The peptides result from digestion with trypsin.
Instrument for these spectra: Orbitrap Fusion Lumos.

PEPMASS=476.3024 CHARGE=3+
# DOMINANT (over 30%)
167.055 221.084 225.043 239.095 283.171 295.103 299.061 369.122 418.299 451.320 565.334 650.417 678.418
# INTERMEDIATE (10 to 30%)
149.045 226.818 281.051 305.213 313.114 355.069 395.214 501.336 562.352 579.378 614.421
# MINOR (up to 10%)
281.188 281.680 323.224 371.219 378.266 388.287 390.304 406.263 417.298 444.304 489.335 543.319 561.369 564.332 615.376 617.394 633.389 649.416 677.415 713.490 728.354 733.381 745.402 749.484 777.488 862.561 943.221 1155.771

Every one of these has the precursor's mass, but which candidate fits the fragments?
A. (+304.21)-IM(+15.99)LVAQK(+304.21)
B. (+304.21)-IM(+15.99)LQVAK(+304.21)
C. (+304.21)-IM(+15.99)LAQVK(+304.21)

Best fit: A

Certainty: firm, 99%
Peak identities: 281.680 y2-NH3^2, 305.213 whole tag, 390.304 a1, 418.299 b1, 451.320 y1, 501.336 b2-CH4SO, 561.369 y2-H2O, 562.352 y2-NH3, 565.334 b2, 579.378 y2, 614.421 b3-CH4SO, 633.389 y3-NH3, 650.417 y3, 678.418 b3, 713.490 b4-CH4SO, 749.484 y4, 777.488 b4, 862.561 y5